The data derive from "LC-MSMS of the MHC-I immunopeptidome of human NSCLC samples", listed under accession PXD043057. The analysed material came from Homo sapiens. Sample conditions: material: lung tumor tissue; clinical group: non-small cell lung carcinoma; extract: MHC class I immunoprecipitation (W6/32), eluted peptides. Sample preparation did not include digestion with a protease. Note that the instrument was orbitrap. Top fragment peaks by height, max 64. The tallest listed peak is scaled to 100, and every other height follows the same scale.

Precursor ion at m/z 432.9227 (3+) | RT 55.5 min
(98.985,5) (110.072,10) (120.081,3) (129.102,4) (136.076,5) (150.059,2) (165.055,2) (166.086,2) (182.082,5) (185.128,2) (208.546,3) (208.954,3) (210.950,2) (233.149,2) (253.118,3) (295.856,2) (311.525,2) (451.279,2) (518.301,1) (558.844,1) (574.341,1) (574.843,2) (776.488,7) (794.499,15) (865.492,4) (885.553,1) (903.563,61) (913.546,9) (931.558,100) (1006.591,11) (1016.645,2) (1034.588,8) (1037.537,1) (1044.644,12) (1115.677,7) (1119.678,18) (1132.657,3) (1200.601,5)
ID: RRAIIPSHLAY, probability 0.90
PTMs: none
Molecular formula: C59H97N19O14
Theoretical neutral mass: 1295.7462 Da
Error: +0.0 ppm
Matched intensity: 73%
Protein: Peptidyl-prolyl cis-trans isomerase FKBP11 (FKBP11, Q9NYL4)
Location: 109-119
Protein's organism: Homo sapiens
Order not shown by the fragments: R1-S7
Identified fragments: 182.08 -> y1 | 253.12 -> y2 | 794.50 -> b7 | 931.56 -> b8 | 1044.64 -> b9 | 1115.68 -> b10 | 776.49 -> b7-H2O | 913.55 -> b8-H2O | 903.56 -> a8 | 1016.65 -> a9 | 185.13 -> AI internal | 110.07 -> immonium H | 136.08 -> immonium Y